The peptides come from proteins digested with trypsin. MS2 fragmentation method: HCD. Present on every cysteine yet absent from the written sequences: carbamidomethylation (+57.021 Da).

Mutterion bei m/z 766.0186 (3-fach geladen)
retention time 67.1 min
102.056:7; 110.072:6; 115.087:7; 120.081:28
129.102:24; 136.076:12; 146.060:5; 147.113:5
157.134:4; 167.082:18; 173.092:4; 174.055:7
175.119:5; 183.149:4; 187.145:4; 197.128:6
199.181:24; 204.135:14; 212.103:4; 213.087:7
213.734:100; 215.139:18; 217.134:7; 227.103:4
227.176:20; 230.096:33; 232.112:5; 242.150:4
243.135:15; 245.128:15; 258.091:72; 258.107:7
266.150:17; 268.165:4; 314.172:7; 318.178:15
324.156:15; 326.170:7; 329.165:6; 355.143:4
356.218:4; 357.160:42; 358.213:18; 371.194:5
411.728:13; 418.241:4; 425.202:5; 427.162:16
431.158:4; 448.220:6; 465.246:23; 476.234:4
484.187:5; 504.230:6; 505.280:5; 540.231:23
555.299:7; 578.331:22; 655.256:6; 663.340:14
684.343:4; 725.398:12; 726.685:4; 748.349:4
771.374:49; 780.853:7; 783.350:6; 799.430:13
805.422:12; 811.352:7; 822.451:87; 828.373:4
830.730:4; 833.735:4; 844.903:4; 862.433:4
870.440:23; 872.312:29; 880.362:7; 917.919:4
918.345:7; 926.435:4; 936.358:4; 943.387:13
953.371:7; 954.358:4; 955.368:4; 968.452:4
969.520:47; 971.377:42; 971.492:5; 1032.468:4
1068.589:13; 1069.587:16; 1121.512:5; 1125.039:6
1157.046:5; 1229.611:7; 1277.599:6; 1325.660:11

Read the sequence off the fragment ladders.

Precursor record: m/z 766.0186 | charge 3+ | neutral mass 2295.034 Da.

Here is the y series, read from the C-terminus and starting from water plus a proton (19.018):
y1 147.113: +128.095 = K
y2 204.135: +57.022 = G
y3 318.178: +114.043 = N
y4 465.246: +147.068 = F
y5 578.331: +113.085 = L/I
y6 725.398: +147.067 = F
y7 822.451: +97.053 = P
y8 969.520: +147.069 = F
y9 1068.589: +99.069 = V
y11 1325.660: +257.071 = a gap that may be C(+57.02) + P (this step gives no order)
Final y -> MH+: 970.38 = a stretch of undetermined residues

b series | from N-terminus | start H+ (1.007):
b2 258.091: +257.084 = a gap that may be C(+57.02) + P, or E + Q (this step gives no order)
b3 355.143: +97.052 = P
b4 484.187: +129.044 = E
b? 872.312: +388.125 = a stretch of undetermined residues
b? 971.377: +99.065 = V

From these steps alone: {257.084}PE{388.125}V{257.071}VFPFLFNGK. Each L may be isoleucine.

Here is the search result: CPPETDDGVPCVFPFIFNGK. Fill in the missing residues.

Gap 257.084 -> C(cam)P (257.083)
Gap 388.125 -> TDDG (388.123)
Gap 257.071 -> PC(cam) (257.083)
The whole peptide comes to 2295.034 Da, against 2295.034 measured.

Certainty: 99%
Fragment ions: y1 +K 147.113; y2 +G 204.135; y3 +N 318.178; y4 +F 465.246; y5 +I 578.331; y6 +F 725.398; y7 +P 822.451; y7++ 411.728; y8 +F 969.520; y9 +V 1068.589; y11 +PC 1325.660; y11++ 663.340; b2 +CP 258.091; b3 +P 355.143; b4 +E 484.187; b8 872.312; b9 +V 971.377; y1-H2O 129.102; y4-NH3 448.220; y7-NH3 805.422; b9-H2O 953.371; a2 230.096; a9 943.387; int(PPE) 324.156; int(VPC) 357.160; int(PFI) 358.213; int(PPET) 425.202; int(PCVF) 504.230; int(FPFI) 505.280; int(PPETD) 540.231; int(PPETDD) 655.256; int(PCVFPF) 748.349; imm. E 102.056; imm. F 120.081; y9 M+1 1069.587